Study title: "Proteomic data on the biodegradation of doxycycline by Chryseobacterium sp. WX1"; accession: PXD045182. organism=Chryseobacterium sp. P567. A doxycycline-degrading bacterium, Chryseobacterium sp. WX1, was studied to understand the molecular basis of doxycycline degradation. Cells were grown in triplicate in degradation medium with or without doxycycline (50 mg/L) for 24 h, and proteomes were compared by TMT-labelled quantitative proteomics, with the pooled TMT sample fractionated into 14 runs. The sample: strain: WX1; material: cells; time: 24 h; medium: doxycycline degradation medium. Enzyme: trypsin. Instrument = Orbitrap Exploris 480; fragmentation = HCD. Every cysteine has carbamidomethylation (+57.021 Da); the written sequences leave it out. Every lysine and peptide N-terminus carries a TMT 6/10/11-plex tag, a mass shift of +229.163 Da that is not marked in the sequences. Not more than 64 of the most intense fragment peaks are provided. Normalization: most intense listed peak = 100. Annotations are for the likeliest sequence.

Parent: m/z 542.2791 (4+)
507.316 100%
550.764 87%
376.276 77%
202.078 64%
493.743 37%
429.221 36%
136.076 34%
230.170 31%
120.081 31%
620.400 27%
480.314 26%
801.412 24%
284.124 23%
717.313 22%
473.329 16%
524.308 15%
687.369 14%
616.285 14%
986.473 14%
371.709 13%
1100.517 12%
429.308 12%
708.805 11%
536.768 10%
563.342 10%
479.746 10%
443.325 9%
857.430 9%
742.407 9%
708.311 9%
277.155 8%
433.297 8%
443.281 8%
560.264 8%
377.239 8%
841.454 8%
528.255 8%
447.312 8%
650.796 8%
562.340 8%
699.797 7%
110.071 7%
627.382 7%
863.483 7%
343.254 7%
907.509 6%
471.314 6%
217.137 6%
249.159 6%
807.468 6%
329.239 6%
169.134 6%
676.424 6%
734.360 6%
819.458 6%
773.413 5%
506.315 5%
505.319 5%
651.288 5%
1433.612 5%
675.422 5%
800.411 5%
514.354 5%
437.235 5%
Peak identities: y1 (376.276) | y2 (507.316) | y3 (620.400) | b1 (343.254) | b2 (480.314) | b3 (627.382) | b4 (742.407) | b4++ (371.709) | b5 (857.430) | b5++ (429.221) | b6 (986.473) | b6++ (493.743) | b7 (1100.517) | b7++ (550.764) | b8++ (616.285) | b10 (1433.612) | b10++ (717.313) | b9-H2O++ (650.796) | b9-NH3++ (651.288) | b10-H2O++ (708.311) | b10-NH3++ (708.805) | immonium H (110.071) | immonium F (120.081) | cleaved tag (230.170)
What it could be:
- LHFDDENMSDLLMK (99%)
Modifications: only the fixed ones
Formula: C89[13C]8H154N20[15N]2O29S2
Error: -1.4 ppm
Matched intensity: 59%
Backbone bonds with an ion: 12 of 13
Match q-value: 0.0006
Protein match: Glycine betaine ABC transporter substrate-binding protein (EU348_15565, A0A411DQC5)
Neutral mass: 2165.087 Da
Residues whose order the peaks leave open: S9-D10